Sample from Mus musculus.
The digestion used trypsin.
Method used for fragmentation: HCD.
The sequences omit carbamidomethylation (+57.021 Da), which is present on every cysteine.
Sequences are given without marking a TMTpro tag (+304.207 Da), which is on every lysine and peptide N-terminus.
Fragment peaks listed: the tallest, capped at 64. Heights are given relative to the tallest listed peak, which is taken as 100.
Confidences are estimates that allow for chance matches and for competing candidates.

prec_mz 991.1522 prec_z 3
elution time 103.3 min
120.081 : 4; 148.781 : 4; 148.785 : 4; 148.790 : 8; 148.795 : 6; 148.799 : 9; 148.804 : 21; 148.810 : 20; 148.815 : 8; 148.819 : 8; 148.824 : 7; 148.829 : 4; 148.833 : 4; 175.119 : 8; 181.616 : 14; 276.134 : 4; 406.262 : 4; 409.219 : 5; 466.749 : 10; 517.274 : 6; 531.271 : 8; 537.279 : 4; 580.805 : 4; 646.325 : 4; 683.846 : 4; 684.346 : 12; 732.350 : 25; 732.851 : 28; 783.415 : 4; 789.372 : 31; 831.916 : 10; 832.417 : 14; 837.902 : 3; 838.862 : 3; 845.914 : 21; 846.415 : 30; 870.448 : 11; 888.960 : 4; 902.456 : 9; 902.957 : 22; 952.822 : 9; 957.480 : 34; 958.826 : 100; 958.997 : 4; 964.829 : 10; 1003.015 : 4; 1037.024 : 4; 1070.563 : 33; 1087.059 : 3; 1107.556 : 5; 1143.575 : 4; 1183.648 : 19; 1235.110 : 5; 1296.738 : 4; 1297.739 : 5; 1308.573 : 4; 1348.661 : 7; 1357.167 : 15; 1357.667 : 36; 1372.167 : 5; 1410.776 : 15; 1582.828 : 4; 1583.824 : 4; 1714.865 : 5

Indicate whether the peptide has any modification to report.
Yes, it bears phosphorylation on S3.

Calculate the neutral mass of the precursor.
Result 2970.435 Da; calc: (m/z − 1.00728) × 3.

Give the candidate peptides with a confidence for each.
TWS[Phospho]RDEVMGDNLLLSSVFQFSR (90%); T[Phospho]WSRDEVMGDNLLLSSVFQFSR (10%)
The peaks do not settle the modification site.

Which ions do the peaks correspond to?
{"y_1": 175.119, "y_3": 409.219, "y_4": 537.279, "y_5": 684.346, "y_6": 783.415, "y_7": 870.448, "y_8": 957.480, "y_9": 1070.563, "y_10": 1183.648, "y_11": 1296.738, "y_12": 1410.776, "y_14": 1582.828, "b_1": 406.262, "b_5-H3PO4++": 466.749, "b_6-H3PO4++": 531.271, "b_7-H3PO4++": 580.805, "b_8-H3PO4++": 646.325, "b_9-H3PO4": 1348.661, "b_10-H3PO4++": 732.350, "b_11-H3PO4++": 789.372, "b_12-H3PO4++": 845.914, "b_13-H3PO4++": 902.456, "b_14-H3PO4++": 958.997, "immonium F": 120.081, "b_10-H3PO4++ isotope": 732.851, "b_12-H3PO4++ isotope": 846.415, "y_11 isotope": 1297.739, "y_14 isotope": 1583.824}

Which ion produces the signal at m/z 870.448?
m/z 870.448 is assigned as y_7, that is, the last 7 residues (SVFQFSR), charge 1+.

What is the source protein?
Centrosomal protein of 170 kDa (Cep170, Q6A065), residues 1405 to 1426.

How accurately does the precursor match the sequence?
Theoretical m/z 991.1497; mass error +2.6 ppm.